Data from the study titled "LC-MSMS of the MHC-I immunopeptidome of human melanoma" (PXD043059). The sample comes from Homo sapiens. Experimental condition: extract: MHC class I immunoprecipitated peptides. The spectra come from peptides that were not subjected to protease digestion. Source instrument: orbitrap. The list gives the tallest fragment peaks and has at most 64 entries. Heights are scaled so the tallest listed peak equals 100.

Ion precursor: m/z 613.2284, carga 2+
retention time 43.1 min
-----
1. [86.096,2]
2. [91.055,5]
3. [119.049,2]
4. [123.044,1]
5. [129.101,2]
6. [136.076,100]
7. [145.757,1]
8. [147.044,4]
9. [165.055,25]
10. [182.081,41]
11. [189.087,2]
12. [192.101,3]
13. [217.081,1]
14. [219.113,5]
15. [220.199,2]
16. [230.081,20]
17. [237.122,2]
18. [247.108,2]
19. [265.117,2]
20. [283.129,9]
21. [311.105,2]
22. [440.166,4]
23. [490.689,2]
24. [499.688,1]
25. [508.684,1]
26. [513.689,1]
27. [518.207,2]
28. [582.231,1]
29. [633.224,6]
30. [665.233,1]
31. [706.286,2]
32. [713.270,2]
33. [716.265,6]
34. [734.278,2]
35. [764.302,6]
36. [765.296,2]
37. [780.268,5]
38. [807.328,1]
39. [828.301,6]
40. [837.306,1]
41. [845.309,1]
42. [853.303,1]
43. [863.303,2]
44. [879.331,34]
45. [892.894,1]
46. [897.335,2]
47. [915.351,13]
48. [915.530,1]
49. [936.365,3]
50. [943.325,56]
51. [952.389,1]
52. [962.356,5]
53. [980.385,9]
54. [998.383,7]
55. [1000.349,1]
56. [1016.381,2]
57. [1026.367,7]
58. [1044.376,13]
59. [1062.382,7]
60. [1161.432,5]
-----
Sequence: YM(ox)DRMDDTY
Confidence: 0.99
Modifications: oxidation on M2 | Elemental formula: C50H72N12O20S2 | Share of listed intensity explained: 69% | Backbone bonds with an ion: 7 of 8 | From protein: Mucolipin-3 (MCOLN3, Q8TDD5) | Location: 106-114 | Species: Homo sapiens | Order not shown by the fragments: D3-R4
What each peak is:
imm Y: 136.076
b7+: 943.325
y1+: 182.081
b7-CH4SO+: 879.331
y7+: 915.351
b8+: 1044.376
y2+: 283.129
y8-CH4SO+: 998.383
y8+: 1062.382
b8-H2O+: 1026.367
b6+: 828.301
b6-CH4SO+: 764.302
y2-H2O+: 265.117
b2+: 311.105
y7-H2O+: 897.335
b5+: 713.270
internal DT-CO: 189.087
a8+: 1016.381
b2-CH4SO+: 247.108
b8-H2O++: 513.689
internal DT: 217.081
b4+: 582.231